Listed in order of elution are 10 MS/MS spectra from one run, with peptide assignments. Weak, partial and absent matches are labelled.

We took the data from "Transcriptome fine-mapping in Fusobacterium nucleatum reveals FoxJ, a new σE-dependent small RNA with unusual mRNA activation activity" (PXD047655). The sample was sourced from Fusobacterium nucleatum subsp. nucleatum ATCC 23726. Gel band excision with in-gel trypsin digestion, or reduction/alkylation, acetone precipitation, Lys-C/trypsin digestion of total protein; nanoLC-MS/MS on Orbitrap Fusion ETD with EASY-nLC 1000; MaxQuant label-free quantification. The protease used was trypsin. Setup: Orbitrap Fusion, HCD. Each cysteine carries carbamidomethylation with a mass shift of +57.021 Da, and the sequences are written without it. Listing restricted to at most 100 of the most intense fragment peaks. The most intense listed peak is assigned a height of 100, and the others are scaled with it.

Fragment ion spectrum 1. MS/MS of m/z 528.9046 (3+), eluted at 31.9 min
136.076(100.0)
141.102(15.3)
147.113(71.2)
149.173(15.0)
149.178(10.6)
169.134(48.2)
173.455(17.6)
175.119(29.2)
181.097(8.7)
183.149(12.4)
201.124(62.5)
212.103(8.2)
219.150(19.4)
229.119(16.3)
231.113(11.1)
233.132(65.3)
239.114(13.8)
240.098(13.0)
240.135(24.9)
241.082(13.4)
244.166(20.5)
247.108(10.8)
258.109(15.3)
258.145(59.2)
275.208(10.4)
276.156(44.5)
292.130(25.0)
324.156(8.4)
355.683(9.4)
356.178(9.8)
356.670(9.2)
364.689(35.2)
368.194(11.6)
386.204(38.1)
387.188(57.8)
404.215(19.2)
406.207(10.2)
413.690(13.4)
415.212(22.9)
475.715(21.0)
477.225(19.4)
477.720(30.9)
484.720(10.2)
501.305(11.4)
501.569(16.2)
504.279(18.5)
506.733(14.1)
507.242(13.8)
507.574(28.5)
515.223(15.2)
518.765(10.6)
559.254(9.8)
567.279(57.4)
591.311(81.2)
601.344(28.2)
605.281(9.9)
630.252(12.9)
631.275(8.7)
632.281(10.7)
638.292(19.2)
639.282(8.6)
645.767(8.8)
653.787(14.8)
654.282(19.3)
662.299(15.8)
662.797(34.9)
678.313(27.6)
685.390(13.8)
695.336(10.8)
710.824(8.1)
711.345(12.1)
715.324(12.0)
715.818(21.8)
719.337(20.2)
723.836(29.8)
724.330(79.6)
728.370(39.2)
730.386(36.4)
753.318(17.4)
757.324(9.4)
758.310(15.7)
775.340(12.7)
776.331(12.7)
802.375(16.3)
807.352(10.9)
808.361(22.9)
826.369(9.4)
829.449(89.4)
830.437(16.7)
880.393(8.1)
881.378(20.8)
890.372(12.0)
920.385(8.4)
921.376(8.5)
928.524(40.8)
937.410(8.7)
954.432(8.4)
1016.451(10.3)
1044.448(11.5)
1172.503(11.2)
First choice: M[Oxidation]LN[Deamidated]REDNQYQEK (prob. 0.85); or M[Oxidation]LNREDN[Deamidated]QYQEK (prob. 0.10)
The site of the modification is ambiguous.
Intensity explained: 34%
Peak identities, assuming the first:
136.076: immonium Y
147.113: y(1)
233.132: a(2)
258.145: y(2)-H2O
276.156: y(2)
386.204: y(3)-H2O
387.188: y(3)-NH3
404.215: y(3)
507.574: prec-CH4SO(3+)
515.223: int REDN
567.279: y(4)
605.281: y(9)(2+)
653.787: y(10)-H2O(2+)
654.282: y(10)-NH3(2+)
662.797: y(10)(2+)
678.313: y(5)-NH3
695.336: y(5)
710.824: y(11)-NH3(2+)
719.337: y(11)(2+)
758.310: b(6)-H2O
776.331: b(6)
826.369: b(7)-CH4SO
890.372: b(7)
954.432: b(8)-CH4SO

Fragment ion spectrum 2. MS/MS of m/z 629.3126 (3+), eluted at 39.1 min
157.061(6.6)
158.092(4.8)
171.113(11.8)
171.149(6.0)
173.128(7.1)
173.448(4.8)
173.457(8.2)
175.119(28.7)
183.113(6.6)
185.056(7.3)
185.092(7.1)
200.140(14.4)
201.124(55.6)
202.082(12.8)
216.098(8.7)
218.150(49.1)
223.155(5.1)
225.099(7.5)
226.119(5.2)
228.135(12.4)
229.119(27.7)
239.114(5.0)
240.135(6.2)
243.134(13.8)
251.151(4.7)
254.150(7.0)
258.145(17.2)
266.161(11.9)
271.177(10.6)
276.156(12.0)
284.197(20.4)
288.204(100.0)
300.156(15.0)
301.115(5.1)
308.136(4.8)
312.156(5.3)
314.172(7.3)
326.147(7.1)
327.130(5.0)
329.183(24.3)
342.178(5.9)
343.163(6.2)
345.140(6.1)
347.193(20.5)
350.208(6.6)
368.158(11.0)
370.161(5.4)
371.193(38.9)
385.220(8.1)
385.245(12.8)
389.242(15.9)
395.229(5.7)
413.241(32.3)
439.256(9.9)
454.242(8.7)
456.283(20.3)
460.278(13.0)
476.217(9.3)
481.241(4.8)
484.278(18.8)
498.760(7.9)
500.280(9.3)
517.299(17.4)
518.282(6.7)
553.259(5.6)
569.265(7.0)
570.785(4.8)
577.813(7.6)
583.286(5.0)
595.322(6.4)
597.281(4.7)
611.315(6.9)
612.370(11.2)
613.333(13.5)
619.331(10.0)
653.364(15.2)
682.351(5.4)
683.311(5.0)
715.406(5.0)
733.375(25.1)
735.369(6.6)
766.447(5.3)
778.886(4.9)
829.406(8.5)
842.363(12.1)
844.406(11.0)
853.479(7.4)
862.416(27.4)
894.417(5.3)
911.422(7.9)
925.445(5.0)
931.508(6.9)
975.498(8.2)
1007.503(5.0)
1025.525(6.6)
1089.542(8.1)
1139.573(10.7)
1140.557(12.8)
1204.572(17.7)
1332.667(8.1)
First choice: VETSHKN[Deamidated]NIENTELEK (prob. 0.80); or VETSHKNN[Deamidated]IENTELEK (prob. 0.15)
The site of the modification is ambiguous.
Peak identities, assuming the first:
201.124: a(2)
229.119: b(2)
258.145: y(2)-H2O
276.156: y(2)
308.136: int TSH-H2O
312.156: b(3)-H2O
326.147: int TSH
327.130: int ENT-H2O
343.163: int N[Deamidated]NI
345.140: int ENT
389.242: y(3)
454.242: int TSHK
518.282: y(4)
619.331: y(5)
682.351: b(6)
733.375: y(6)
735.369: y(12)(2+)
778.886: y(13)(2+)
829.406: y(14)(2+)
844.406: y(7)-H2O
862.416: y(7)
911.422: b(8)
975.498: y(8)
1089.542: y(9)
1204.572: y(10)
1332.667: y(11)

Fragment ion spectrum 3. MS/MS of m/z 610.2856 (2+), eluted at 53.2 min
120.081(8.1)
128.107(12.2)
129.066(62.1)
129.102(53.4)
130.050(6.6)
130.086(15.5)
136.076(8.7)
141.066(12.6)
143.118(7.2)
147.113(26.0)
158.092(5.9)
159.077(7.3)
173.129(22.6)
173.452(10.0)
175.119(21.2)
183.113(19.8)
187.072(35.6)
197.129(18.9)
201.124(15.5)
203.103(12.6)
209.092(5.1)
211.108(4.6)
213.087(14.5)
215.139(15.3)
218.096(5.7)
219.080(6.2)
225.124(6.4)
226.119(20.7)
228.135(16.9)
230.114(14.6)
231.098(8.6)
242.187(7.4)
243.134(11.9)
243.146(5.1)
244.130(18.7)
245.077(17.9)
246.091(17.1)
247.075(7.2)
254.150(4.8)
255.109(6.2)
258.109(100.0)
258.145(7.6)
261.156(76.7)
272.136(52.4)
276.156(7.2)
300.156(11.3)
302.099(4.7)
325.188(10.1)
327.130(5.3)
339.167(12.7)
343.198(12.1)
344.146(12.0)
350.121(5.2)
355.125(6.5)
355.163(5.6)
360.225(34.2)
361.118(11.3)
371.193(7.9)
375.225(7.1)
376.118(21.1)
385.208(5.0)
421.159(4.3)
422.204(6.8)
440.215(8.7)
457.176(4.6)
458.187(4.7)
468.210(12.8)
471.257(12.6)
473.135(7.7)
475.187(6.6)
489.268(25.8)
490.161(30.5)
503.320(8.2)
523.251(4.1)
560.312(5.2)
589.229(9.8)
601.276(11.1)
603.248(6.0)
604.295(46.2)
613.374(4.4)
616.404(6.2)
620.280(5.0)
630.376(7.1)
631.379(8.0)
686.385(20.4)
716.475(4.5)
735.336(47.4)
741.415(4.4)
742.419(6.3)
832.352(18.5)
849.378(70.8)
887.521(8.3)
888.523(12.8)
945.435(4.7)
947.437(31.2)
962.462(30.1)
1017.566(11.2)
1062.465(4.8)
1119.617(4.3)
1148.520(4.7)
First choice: AGELNMDEVNK (prob. 0.99)
Intensity explained: 62%
Peak identities:
129.066: b(2)
129.102: y(1)-H2O
130.086: y(1)-NH3
147.113: y(1)
159.077: int GE-CO
187.072: int GE
215.139: int EL-CO
218.096: int NM-CO
219.080: int MD-CO
225.124: int EL-H2O
228.135: int LN
230.114: a(3)
243.134: int EL
243.146: y(2)-H2O
244.130: y(2)-NH3
245.077: int DE
246.091: int NM
247.075: int MD
258.109: b(3)
261.156: y(2)
300.156: int GEL
343.198: y(3)-NH3
344.146: int DEV
360.225: y(3)
361.118: int NMD
371.193: b(4)
376.118: int MDE
458.187: int DEVN
468.210: b(5)-NH3
471.257: y(4)-H2O
475.187: int MDEV
489.268: y(4)
490.161: int NMDE
601.276: prec-H2O(2+)
604.295: y(5)
735.336: y(6)
832.352: y(7)-NH3
849.378: y(7)
945.435: y(8)-NH3
962.462: y(8)
1148.520: y(10)

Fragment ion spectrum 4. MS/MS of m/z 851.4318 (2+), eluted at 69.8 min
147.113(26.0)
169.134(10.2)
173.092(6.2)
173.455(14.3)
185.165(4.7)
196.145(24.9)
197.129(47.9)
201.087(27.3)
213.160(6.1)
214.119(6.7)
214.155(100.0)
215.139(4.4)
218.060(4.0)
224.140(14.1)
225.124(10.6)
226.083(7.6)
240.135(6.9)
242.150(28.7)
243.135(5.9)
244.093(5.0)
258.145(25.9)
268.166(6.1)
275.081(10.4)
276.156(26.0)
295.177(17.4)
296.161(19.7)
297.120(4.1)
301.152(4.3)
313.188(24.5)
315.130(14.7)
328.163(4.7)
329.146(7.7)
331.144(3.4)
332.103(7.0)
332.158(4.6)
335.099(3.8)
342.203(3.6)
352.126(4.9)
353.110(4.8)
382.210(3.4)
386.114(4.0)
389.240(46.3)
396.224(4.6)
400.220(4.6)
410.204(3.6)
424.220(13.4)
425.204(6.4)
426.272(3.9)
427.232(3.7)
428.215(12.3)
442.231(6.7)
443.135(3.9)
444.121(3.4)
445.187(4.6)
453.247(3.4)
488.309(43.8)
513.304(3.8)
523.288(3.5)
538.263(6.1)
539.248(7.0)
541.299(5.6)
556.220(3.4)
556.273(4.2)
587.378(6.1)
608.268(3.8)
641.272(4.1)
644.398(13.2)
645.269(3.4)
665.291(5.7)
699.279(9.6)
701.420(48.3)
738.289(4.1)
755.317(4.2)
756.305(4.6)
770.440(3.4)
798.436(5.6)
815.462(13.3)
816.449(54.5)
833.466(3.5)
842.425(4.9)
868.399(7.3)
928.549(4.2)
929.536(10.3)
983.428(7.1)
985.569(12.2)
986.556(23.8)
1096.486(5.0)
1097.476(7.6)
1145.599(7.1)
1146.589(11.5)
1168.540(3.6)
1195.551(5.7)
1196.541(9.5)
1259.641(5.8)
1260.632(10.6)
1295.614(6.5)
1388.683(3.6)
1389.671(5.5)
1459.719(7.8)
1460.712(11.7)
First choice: QIAENCGLNGGVVLEK picked at isotope +1 (prob. 0.60); or QIAENCGLN[Deamidated]GGVVLEK (prob. 0.30)
Deamidation and a 13C precursor both add about 1 Da.
Peak identities, assuming the first:
147.113: y(1)
173.092: int AE-CO
185.165: int VL-CO
201.087: int AE
213.160: int VL
214.119: int GGV
214.155: a(2)
215.139: int LE-CO
218.060: int CG
224.140: b(2)-H2O
225.124: b(2)-NH3
226.083: int EN-H2O
242.150: b(2)
243.135: int LE
244.093: int EN
258.145: y(2)-H2O
275.081: int NC
276.156: y(2)
295.177: b(3)-H2O
296.161: b(3)-NH3
297.120: int AEN-H2O
313.188: b(3)
315.130: int AEN
328.163: int NGGV
331.144: int CGL
332.103: int NCG
342.203: int VLE
389.240: y(3)
424.220: b(4)-H2O
425.204: b(4)-NH3
428.215: int IAEN
442.231: b(4)
445.187: int NCGL
488.309: y(4)
538.263: b(5)-H2O
539.248: b(5)-NH3
556.273: b(5)
587.378: y(5)
644.398: y(6)
699.279: b(6)-NH3
701.420: y(7)
755.317: b(7)-H2O
756.305: b(7)-NH3
798.436: y(8)-NH3
815.462: y(8)
842.425: prec-NH3(2+)
868.399: b(8)-H2O
928.549: y(9)
983.428: b(9)-NH3
985.569: y(10)
1096.486: b(11)-H2O
1097.476: b(11)-NH3
1145.599: y(11)
1195.551: b(12)-H2O
1196.541: b(12)-NH3
1259.641: y(12)
1295.614: b(13)-NH3
1388.683: y(13)
1459.719: y(14)
1460.712: y(14)+i

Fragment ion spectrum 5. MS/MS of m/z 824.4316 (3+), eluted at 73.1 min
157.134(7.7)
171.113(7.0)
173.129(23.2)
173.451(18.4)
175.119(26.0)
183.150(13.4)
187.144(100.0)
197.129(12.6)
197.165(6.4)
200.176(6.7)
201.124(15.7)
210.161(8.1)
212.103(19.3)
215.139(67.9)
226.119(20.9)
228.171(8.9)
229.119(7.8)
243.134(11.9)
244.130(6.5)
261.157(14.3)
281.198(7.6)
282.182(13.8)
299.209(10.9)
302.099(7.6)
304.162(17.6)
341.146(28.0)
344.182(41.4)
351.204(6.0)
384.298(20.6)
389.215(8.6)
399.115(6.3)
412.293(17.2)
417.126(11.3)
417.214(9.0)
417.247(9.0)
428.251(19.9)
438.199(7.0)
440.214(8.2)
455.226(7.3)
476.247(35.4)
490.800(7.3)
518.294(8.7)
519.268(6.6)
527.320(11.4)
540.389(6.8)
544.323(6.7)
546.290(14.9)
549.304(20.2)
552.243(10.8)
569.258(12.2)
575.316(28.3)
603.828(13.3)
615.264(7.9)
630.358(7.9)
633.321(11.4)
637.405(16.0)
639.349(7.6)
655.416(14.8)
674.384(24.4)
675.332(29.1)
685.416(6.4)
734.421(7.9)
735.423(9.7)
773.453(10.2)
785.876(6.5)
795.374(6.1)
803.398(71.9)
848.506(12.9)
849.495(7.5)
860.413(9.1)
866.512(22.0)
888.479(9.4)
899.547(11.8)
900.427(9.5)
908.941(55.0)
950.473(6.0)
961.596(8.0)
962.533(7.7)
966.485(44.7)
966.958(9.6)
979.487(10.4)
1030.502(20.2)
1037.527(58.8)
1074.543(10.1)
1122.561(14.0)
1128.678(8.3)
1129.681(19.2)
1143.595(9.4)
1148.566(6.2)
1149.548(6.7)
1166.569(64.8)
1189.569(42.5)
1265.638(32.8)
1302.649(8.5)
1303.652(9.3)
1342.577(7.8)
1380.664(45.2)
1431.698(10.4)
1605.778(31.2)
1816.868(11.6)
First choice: unassigned

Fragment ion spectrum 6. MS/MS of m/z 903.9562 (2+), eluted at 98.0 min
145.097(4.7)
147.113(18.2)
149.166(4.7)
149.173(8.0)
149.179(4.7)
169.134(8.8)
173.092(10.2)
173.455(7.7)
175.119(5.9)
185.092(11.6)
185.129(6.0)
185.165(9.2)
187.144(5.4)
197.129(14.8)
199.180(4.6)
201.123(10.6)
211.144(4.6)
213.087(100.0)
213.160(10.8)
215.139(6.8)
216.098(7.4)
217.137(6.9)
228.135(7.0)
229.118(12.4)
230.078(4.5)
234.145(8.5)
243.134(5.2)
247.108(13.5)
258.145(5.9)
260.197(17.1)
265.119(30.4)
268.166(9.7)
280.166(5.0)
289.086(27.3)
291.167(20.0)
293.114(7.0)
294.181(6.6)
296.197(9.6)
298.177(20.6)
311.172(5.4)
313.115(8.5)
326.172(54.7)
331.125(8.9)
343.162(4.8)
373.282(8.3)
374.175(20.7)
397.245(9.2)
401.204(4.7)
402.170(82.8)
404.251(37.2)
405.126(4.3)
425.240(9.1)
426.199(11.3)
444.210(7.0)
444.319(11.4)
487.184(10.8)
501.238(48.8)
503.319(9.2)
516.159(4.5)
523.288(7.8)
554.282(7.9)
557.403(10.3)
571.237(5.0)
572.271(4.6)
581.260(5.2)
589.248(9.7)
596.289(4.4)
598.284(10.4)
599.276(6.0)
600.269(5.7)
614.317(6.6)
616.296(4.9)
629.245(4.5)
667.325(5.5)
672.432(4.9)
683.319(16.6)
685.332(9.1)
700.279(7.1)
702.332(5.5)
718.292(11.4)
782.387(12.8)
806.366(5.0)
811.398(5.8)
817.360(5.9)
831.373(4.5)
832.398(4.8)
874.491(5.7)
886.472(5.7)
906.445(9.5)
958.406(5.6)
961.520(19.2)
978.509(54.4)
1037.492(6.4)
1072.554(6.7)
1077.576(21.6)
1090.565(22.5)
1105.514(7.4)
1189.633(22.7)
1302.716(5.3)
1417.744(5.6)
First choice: EYPDIVESSDN[Deamidated]LAIIK (prob. 0.99)
Intensity explained: 17%
Peak identities:
147.113: y(1)
260.197: y(2)
265.119: a(2)
293.114: b(2)
373.282: y(3)
444.319: y(4)
487.184: b(4)-H2O
557.403: y(5)
600.269: b(5)-H2O
672.432: y(6)
874.491: y(8)
961.520: y(9)
1072.554: y(10)-H2O
1090.565: y(10)
1189.633: y(11)
1302.716: y(12)
1417.744: y(13)

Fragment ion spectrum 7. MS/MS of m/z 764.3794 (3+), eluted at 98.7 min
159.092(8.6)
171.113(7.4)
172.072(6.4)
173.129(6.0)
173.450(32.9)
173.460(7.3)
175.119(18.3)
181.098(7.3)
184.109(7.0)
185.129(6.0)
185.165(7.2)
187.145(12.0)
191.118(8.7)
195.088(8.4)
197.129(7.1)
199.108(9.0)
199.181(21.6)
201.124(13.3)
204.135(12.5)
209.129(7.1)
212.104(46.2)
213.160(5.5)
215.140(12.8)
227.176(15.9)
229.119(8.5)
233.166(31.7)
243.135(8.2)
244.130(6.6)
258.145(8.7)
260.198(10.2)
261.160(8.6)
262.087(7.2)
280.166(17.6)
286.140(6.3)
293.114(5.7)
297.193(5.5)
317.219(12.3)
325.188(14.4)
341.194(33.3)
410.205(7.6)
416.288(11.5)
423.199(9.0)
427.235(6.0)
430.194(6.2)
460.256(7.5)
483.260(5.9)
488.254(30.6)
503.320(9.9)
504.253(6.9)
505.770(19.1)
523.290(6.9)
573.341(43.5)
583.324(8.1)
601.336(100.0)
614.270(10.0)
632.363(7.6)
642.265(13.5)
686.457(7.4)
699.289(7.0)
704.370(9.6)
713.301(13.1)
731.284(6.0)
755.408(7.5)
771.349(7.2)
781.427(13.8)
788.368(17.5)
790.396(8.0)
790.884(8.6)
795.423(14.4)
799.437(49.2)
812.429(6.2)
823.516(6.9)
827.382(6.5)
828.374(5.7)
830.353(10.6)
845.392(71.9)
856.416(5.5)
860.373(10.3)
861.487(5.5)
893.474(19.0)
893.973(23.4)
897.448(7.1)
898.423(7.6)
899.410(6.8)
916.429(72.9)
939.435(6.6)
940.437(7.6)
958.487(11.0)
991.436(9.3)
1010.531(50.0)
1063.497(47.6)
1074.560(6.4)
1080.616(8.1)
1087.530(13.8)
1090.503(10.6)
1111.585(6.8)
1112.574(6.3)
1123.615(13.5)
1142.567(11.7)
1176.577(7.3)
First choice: FIN[Deamidated]GKEDGEVIEYYESGVIK picked at isotope +1 (prob. 0.85)
Intensity explained: 13%
Peak identities:
233.166: a(2)
260.198: y(2)
261.160: b(2)
416.288: y(4)
503.320: y(5)
632.363: y(6)
795.423: y(7)
856.416: y(15)-H2O(2+)
958.487: y(8)
991.436: b(9)
1063.497: b(19)-H2O(2+)
1087.530: y(9)
1090.503: b(10)

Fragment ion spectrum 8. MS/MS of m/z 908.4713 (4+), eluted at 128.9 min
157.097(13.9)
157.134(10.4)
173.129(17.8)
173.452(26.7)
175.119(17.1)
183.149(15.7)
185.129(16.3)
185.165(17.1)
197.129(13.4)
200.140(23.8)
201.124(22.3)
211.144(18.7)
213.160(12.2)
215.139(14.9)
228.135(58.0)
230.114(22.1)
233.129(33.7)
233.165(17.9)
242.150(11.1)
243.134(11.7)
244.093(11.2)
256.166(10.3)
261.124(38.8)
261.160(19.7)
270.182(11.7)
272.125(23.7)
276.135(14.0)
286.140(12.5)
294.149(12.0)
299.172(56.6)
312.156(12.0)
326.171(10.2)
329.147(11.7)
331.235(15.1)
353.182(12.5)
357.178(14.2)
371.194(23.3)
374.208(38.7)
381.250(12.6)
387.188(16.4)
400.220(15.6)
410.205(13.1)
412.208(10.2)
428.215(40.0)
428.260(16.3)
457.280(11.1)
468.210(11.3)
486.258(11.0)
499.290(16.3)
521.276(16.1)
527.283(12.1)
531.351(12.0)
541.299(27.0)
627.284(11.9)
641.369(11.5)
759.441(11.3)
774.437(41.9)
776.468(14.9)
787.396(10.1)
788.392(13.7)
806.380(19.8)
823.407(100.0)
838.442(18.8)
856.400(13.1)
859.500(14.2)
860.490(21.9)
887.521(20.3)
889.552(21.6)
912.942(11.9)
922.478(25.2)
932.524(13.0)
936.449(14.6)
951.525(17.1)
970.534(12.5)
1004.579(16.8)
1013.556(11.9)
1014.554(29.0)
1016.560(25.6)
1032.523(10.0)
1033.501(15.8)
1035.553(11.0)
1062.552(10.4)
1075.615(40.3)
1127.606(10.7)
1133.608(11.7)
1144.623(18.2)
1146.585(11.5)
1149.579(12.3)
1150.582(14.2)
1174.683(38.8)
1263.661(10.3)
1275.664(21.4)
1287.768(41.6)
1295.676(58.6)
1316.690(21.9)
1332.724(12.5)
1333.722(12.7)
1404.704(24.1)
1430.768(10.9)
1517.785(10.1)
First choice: no confident match

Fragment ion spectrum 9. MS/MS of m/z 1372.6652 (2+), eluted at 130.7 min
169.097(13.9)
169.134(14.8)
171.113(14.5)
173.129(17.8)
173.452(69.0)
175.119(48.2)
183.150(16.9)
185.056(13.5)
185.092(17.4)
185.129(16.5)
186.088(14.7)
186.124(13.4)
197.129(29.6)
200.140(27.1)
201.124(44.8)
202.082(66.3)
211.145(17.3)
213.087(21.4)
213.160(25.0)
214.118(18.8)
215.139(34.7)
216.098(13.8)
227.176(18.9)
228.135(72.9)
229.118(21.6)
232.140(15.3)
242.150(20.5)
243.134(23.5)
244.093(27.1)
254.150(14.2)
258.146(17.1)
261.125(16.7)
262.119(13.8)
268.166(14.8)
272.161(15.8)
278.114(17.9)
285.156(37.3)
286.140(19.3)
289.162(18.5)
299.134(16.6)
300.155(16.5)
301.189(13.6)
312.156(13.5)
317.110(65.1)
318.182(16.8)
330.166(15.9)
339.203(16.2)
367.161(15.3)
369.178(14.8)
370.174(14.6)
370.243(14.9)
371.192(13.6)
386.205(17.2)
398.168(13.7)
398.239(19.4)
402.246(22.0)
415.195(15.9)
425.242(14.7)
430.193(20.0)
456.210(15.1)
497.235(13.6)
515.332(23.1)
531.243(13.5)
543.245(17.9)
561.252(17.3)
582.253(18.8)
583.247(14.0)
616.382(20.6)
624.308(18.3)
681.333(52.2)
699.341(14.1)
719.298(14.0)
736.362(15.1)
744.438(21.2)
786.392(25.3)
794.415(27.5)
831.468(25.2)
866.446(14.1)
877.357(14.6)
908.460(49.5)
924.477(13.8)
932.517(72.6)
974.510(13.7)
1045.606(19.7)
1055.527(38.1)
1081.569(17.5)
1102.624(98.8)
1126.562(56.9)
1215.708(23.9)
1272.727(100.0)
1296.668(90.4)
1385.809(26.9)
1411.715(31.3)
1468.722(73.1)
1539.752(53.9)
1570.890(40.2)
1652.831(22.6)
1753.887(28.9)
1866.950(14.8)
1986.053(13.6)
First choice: NSDITSSGDITLAGN[Deamidated]GIAFNLGGSFTGR picked at isotope +1 (prob. 0.90)
Intensity explained: 38%
Peak identities:
175.119: y(1)
185.056: b(2)-NH3
202.082: b(2)
228.135: int LGG
232.140: y(2)
242.150: int LAG
244.093: int AGN[Deamidated]
285.156: int NLG
286.140: int GDI
312.156: int DIT-H2O
317.110: b(3)
330.166: int DIT
430.193: b(4)
531.243: b(5)
624.308: y(6)
681.333: y(7)
794.415: y(8)
877.357: b(9)
908.460: y(9)
1055.527: y(10)
1126.562: y(11)
1296.668: y(13)
1468.722: y(15)
1539.752: y(16)
1652.831: y(17)
1753.887: y(18)
1866.950: y(19)

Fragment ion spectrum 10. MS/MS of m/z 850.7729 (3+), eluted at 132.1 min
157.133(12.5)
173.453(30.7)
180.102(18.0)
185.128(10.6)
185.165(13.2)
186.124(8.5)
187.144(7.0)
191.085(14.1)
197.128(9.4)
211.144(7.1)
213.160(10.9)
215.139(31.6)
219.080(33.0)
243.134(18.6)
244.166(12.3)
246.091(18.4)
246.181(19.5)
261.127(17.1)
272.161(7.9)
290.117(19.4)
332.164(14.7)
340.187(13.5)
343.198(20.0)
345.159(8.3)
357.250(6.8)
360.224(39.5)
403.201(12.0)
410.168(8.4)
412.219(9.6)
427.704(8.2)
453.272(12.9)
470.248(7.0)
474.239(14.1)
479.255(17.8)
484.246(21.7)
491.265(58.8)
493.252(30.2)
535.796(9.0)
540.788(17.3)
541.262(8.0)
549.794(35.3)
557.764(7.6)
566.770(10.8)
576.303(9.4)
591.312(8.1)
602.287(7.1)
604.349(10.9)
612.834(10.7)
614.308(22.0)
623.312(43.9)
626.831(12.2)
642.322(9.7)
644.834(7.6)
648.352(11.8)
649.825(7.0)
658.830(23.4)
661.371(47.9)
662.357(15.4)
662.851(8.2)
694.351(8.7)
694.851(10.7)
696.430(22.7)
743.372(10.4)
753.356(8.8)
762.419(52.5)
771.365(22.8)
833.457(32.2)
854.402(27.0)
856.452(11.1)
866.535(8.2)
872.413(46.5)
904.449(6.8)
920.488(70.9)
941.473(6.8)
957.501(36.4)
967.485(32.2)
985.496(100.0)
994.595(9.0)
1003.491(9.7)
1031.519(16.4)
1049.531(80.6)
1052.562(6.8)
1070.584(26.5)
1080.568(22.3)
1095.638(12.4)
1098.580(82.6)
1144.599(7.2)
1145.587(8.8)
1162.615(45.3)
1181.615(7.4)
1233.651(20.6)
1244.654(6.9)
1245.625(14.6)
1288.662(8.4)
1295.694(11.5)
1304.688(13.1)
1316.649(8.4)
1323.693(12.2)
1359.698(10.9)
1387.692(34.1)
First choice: EIGREGETLLM[Oxidation]AAIESATGIMNVK picked at isotope +1 (prob. 0.99)
Intensity explained: 78%
Peak identities:
157.133: int AI-CO
185.128: int AI
191.085: int M[Oxidation]A-CO
215.139: a(2)
219.080: int M[Oxidation]A
243.134: b(2)
246.091: int MN
246.181: y(2)
261.127: int LM[Oxidation]
272.161: a(3)
290.117: int M[Oxidation]AA
332.164: int LM[Oxidation]A
343.198: y(3)-NH3
345.159: int MNV
360.224: y(3)
403.201: int LM[Oxidation]AA
427.704: b(8)-H2O(2+)
474.239: y(4)-NH3
484.246: b(9)-H2O(2+)
491.265: y(4)
493.252: b(9)(2+)
540.788: b(10)-H2O(2+)
549.794: b(10)(2+)
604.349: y(5)
614.308: b(11)-H2O(2+)
623.312: b(11)(2+)
642.322: b(6)
649.825: b(12)-H2O(2+)
658.830: b(12)(2+)
661.371: y(6)
694.351: b(13)(2+)
694.851: b(13)(2+)+i
743.372: a(7)
753.356: b(7)-H2O
762.419: y(7)
771.365: b(7)
833.457: y(8)
854.402: b(8)-H2O
872.413: b(8)
920.488: y(9)
957.501: a(9)
967.485: b(9)-H2O
985.496: b(9)
1031.519: y(10)-H2O
1049.531: y(10)
1070.584: a(10)
1080.568: b(10)-H2O
1098.580: b(10)
1144.599: y(11)-H2O
1145.587: y(11)-NH3
1162.615: y(11)
1181.615: b(11)-CH4SO
1233.651: y(12)
1245.625: b(11)
1288.662: a(12)
1304.688: y(13)
1316.649: b(12)
1323.693: b(13)-CH4SO
1359.698: a(13)
1387.692: b(13)